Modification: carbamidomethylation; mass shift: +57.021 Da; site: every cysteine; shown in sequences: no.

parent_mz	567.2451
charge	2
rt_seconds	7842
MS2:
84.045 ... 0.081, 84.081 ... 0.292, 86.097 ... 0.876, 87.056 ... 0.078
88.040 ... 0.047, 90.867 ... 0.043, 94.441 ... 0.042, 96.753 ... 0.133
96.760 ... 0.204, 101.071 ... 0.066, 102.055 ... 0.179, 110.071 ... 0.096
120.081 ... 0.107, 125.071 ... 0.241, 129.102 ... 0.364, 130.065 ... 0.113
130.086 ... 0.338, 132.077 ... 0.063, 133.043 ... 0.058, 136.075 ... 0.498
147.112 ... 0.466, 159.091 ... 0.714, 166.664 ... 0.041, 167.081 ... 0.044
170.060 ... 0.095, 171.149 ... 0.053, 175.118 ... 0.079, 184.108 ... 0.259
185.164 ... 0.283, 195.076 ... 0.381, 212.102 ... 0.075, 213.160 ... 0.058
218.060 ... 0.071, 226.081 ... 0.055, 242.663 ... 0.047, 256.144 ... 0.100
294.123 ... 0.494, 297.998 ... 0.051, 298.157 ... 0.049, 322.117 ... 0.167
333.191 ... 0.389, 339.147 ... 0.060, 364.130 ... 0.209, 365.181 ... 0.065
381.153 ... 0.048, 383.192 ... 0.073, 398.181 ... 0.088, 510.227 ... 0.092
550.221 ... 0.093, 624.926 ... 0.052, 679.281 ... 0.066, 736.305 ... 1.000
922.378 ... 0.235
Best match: NPWGCGEWK
Estimated probability: 0.99
Mods: only the fixed ones | Elemental formula: C51H68N14O14S | Monoisotopic mass: 1132.4760 Da | Backbone bonds with an ion: 6 of 8 | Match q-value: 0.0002 | From protein: Calpain catalytic domain-containing protein (TRIADDRAFT_21543, B3RNL8) | Residues: 265-273 | Neutral mass: 1132.476 Da | Residues whose order the peaks leave open: C5-E7
Peak identities:
84.045  immonium E-H2O
84.081  immonium K-NH3
87.056  a1
102.055  immonium E
129.102  y1-H2O
130.086  y1-NH3
133.043  immonium C(cam)
147.112  y1
159.091  immonium W
184.108  a2
195.076  b2-NH3
212.102  b2
218.060  GC internal
333.191  y2
381.153  b3-NH3
398.181  b3
510.227  y8²⁺
679.281  y5
736.305  y6
922.378  y7

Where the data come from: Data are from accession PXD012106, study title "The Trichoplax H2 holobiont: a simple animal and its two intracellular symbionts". The origin of the sample is Trichoplax sp. H2. Experimental condition: material: whole animals. Protease: trypsin. The measurements used Q Exactive as the mass spectrometer and HCD for fragmentation.